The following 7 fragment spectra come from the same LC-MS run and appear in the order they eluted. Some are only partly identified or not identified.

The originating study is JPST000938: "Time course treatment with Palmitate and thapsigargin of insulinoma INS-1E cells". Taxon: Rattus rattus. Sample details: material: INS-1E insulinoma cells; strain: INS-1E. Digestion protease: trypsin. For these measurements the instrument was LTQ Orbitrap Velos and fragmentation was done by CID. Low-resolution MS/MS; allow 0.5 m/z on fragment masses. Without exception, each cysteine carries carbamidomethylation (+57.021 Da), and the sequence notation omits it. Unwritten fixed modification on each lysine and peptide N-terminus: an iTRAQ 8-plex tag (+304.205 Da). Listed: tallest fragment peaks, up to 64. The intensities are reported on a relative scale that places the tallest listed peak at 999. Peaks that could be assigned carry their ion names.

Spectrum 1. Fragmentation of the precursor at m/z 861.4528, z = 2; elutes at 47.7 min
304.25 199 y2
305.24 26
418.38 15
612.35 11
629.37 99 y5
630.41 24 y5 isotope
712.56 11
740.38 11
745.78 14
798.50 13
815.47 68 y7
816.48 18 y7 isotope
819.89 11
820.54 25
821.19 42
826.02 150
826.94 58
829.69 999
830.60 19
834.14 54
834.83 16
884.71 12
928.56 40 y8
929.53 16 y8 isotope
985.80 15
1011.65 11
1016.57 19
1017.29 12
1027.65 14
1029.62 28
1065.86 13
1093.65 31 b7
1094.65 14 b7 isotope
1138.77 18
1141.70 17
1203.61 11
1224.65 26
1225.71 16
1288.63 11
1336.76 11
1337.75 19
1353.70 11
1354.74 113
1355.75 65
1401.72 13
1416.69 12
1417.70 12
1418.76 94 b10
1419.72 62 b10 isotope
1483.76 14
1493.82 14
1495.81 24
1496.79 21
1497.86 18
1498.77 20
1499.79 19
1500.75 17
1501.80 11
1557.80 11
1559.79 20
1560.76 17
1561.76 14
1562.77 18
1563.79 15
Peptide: IM(diox)NVIGEPIDER (strong, 90%)
Mods: dioxidation on M2
Observed mass: 1720.891 Da

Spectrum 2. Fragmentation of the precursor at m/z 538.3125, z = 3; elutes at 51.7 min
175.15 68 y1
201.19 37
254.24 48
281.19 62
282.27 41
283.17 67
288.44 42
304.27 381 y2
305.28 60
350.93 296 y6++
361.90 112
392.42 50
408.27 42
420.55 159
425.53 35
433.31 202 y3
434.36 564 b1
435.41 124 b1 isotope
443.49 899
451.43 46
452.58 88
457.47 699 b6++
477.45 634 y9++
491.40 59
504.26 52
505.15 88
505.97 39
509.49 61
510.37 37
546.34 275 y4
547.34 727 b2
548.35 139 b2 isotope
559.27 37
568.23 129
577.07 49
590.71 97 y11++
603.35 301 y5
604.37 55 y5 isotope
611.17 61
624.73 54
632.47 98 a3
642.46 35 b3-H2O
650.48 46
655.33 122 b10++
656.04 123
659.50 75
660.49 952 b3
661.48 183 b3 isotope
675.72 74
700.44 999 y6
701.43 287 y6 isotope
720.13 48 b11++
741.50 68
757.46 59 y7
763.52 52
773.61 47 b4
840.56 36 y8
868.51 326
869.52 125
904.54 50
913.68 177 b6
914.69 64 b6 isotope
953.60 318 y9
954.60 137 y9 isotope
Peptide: ELLLT(-h2o)GPGLEER (strong, 90%)
Mods: dehydration on T5
From protein: Leucine rich repeat containing 47 (Lrrc47, F1LT49)
Observed mass: 1611.916 Da

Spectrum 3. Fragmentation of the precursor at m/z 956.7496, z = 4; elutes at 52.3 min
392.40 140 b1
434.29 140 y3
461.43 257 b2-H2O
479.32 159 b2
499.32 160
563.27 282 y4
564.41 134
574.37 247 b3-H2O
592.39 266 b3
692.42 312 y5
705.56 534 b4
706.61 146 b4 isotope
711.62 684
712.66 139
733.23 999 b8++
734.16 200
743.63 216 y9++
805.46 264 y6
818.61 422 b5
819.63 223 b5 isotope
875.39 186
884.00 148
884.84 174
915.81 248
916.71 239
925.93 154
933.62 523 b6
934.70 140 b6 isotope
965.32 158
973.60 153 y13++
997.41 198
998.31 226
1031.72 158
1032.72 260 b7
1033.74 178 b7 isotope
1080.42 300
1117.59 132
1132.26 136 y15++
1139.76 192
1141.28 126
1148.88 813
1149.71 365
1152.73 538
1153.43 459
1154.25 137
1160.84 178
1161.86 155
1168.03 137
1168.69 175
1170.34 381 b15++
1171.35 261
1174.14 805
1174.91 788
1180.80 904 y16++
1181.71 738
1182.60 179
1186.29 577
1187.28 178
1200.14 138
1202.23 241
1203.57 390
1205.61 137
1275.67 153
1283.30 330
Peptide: SSILLDVKPW(ox)DDETDM(ox)TKLEECVR (weak, 50%); SSILLDVKP(ox)WDDETDM(ox)TKLEECVR (very weak, 25%)
Observed mass: 3822.969 Da

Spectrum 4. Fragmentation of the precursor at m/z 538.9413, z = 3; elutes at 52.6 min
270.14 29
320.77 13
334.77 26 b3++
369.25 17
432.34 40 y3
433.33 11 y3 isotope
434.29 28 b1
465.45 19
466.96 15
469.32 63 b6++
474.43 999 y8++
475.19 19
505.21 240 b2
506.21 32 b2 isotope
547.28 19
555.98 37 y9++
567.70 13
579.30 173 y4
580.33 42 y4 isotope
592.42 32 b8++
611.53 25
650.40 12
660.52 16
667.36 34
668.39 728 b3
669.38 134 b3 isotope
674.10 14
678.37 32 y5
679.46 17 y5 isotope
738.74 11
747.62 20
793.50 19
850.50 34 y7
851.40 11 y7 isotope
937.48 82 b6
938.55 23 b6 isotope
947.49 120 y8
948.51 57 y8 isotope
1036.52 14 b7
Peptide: EAYPGDVFYLH (very strong, 99%)
Mods: only the fixed ones
Observed mass: 1613.802 Da
Specificity: one end was not made by the enzyme

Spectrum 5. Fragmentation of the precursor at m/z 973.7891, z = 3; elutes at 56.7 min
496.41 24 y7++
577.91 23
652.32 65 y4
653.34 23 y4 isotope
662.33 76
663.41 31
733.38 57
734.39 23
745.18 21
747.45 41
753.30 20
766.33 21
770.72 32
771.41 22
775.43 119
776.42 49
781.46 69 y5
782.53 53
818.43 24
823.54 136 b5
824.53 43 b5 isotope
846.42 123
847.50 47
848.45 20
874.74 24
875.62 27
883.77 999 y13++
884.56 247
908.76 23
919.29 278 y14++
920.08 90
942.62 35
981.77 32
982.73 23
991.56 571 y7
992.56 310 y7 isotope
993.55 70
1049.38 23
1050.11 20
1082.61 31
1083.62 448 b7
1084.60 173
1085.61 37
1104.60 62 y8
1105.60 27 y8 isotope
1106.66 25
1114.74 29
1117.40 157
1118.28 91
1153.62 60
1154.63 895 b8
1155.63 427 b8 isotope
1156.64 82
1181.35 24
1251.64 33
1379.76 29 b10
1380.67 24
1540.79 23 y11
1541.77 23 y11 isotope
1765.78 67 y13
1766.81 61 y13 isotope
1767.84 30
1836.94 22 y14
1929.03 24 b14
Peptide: CGETAFIAPQCEM(ox)IPIEW(diox)VCR (strong, 85%)
Mods: oxidation on M13 and dioxidation on W18
Observed mass: 2918.345 Da

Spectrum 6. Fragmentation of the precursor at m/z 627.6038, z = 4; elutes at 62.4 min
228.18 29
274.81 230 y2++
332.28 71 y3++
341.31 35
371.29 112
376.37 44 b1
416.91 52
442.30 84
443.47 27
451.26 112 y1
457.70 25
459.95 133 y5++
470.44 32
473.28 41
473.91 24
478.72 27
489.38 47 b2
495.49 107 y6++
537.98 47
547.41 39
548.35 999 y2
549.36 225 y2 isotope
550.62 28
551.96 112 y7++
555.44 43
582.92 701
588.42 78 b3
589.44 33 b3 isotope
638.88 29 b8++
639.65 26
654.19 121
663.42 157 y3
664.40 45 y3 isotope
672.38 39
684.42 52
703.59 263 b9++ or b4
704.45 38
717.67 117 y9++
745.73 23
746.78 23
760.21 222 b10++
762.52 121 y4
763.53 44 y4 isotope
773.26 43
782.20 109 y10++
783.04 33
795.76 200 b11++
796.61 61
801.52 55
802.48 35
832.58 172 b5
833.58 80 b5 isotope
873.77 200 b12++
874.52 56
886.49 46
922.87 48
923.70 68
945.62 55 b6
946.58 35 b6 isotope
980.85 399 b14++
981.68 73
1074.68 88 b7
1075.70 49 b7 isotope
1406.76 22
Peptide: ALVDELEW(ox)EIARVDPK (moderate, 75%)
Observed mass: 2506.386 Da

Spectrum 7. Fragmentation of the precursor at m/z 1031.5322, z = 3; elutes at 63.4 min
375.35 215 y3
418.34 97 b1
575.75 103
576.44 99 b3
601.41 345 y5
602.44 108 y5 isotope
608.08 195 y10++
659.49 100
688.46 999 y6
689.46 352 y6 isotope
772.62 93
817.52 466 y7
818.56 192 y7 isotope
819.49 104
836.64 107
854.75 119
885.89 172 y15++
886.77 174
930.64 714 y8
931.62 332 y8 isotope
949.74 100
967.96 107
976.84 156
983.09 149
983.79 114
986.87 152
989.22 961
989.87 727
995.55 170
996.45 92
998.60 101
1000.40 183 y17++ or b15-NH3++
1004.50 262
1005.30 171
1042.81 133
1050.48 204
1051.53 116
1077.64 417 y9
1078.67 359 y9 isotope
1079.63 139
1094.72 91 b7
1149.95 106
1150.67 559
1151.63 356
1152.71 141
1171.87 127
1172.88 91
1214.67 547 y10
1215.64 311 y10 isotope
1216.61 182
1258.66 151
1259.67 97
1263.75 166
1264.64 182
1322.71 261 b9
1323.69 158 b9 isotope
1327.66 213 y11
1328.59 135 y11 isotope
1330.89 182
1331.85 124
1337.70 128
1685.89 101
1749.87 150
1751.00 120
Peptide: ITGM(diox)LLEIDNSELLHM(ox)LESPESLR (strong, 85%)
Mods: dioxidation on M4 and oxidation on M16
Observed mass: 3091.575 Da